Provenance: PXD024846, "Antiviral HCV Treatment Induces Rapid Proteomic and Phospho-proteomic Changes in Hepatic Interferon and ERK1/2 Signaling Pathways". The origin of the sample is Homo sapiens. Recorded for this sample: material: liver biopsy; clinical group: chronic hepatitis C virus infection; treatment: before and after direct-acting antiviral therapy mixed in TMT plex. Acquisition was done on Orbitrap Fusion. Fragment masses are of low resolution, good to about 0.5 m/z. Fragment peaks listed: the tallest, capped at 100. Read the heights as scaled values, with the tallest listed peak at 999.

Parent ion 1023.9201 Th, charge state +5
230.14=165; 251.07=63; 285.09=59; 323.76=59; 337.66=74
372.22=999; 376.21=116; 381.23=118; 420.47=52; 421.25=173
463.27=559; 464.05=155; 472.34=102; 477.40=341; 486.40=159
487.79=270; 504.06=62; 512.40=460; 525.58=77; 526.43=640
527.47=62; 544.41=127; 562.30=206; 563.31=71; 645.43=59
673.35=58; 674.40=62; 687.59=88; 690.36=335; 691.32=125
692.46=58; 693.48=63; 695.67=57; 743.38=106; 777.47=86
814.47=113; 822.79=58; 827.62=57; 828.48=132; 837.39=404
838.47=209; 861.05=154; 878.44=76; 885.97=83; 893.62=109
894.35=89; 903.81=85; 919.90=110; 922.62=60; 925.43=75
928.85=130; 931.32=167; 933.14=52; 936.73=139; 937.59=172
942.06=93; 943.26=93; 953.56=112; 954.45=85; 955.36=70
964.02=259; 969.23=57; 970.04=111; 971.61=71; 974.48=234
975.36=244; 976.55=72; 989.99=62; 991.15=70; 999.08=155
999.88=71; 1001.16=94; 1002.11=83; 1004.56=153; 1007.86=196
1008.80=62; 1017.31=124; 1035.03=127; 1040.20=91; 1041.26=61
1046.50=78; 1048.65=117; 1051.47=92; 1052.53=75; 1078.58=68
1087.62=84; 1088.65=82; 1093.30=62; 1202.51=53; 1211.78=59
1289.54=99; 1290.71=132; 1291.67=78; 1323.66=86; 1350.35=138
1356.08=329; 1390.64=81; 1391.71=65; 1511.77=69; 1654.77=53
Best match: (tmt)-SK(tmt)S(ph)PLPPEEEAK(tmt)DEEEDQTLVNLDTYTSDLHFQVSK(tmt) (95%)
PTMs: a TMT 6/10/11-plex tag on the N-terminus, a TMT 6/10/11-plex tag on K2, phosphorylation on S3, a TMT 6/10/11-plex tag on K12 and a TMT 6/10/11-plex tag on K36 | Chemical formula: C210[13C]16H357N48[15N]4O79P | Matched intensity: 53% | Cleavages seen: 18 of 35 | Source protein: Heterogeneous nuclear ribonucleoprotein U-like protein 2 (HNRNPUL2, Q1KMD3) | Location: 226-261 | Taxon: Homo sapiens | Order not fixed by the main ion series: S1-K2, S3-L5, P6-T19, L23-D24
Annotation: 376.21 is y1, 463.27 is y2, 562.30 is y3, 690.36 is y4, 837.39 is y5, 974.48 is y6, 487.79 is y6++, 1087.62 is y7, 1202.51 is y8, 1289.54 is y9, 645.43 is y9++, 1390.64 is y10, 777.47 is y11++, 1654.77 is y12, 942.06 is y14++, 999.08 is y15++, 1048.65 is y16++, 1356.08 is y31+++, 674.40 is b2, 337.66 is b2++, 1051.47 is b5, 526.43 is b5++, 970.04 is b19+++, 673.35 is y4-NH3, 743.38 is b3-H3PO4, 372.22 is b3-H3PO4++, 953.56 is b5-H3PO4, 477.40 is b5-H3PO4++, 1290.71 is b17-H3PO4++, 1511.77 is b21-H3PO4++, 421.25 is b3++ or b4-H3PO4++, 1004.56 is precursor-H3PO4^5, 563.31 is y3 M+1, 691.32 is y4 M+1, 838.47 is y5 M+1, 954.45 is b5-H3PO4 M+1, 1052.53 is b5 M+1, 1391.71 is y10 M+1